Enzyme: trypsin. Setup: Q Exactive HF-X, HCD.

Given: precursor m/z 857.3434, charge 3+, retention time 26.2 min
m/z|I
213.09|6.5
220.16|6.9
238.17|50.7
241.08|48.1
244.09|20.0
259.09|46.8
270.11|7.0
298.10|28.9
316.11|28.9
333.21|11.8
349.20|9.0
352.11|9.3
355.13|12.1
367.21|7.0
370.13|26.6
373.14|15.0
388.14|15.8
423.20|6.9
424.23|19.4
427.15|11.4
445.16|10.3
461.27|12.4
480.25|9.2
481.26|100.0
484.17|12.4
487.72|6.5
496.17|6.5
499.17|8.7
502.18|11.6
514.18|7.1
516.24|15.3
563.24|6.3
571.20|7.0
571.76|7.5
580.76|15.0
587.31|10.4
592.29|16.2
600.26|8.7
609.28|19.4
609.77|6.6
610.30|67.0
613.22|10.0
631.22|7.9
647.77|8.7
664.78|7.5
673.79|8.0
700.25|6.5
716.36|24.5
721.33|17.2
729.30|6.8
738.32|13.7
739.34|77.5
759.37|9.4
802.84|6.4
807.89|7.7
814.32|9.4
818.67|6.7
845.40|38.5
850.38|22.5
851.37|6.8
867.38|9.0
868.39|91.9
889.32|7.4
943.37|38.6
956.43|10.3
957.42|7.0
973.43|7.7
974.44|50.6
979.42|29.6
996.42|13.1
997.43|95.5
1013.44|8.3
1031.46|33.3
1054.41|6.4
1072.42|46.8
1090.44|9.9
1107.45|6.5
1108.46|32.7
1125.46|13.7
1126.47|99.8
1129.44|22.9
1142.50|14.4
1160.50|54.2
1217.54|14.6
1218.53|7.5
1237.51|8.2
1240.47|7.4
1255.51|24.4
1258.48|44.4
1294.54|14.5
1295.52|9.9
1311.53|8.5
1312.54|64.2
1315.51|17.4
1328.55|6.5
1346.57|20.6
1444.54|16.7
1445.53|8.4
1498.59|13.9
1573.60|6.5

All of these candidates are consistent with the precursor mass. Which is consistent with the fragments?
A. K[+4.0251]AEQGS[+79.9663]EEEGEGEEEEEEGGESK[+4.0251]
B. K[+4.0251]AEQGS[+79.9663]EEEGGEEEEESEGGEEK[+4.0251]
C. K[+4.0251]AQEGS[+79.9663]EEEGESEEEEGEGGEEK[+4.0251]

K[+4.0251]AEQGS[+79.9663]EEEGEGEEEEEEGGESK[+4.0251], option A.

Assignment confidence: almost certain, 99%
Interpreted peaks:
220.16 y(2)-H2O
238.17 y(2)
241.08 internal EE-H2O
244.09 internal GEG
259.09 internal EE
298.10 internal EEG-H2O
316.11 internal EEG
333.21 b(3)
349.20 y(3)-H2O
367.21 y(3)
370.13 internal EEE-H2O
373.14 internal EGEG
388.14 internal EEE
423.20 b(8)-H3PO4++
424.23 y(4)
445.16 internal EEEG
461.27 b(4)
481.26 y(5)
487.72 b(9)-H3PO4++
516.24 b(10)-H3PO4++
580.76 b(11)-H3PO4++
587.31 b(6)-H3PO4
592.29 y(6)-H2O
610.30 y(6)
647.77 y(12)-H2O++
673.79 b(13)-H3PO4++
716.36 b(7)-H3PO4
721.33 y(7)-H2O
739.34 y(7)
802.84 b(15)-H3PO4++
814.32 b(7)
845.40 b(8)-H3PO4
850.38 y(8)-H2O
851.37 y(8)-NH3
868.39 y(8)
943.37 b(8)
974.44 b(9)-H3PO4
979.42 y(9)-H2O
997.43 y(9)
1031.46 b(10)-H3PO4
1054.41 b(9)-H2O
1072.42 b(9)
1108.46 y(10)-H2O
1126.47 y(10)
1129.44 b(10)
1160.50 b(11)-H3PO4
1237.51 y(11)-H2O
1240.47 b(11)-H2O
1255.51 y(11)
1258.48 b(11)
1294.54 y(12)-H2O
1295.52 y(12)-NH3
1312.54 y(12)
1315.51 b(12)
1346.57 b(13)-H3PO4
1444.54 b(13)
1498.59 y(14)
1573.60 b(14)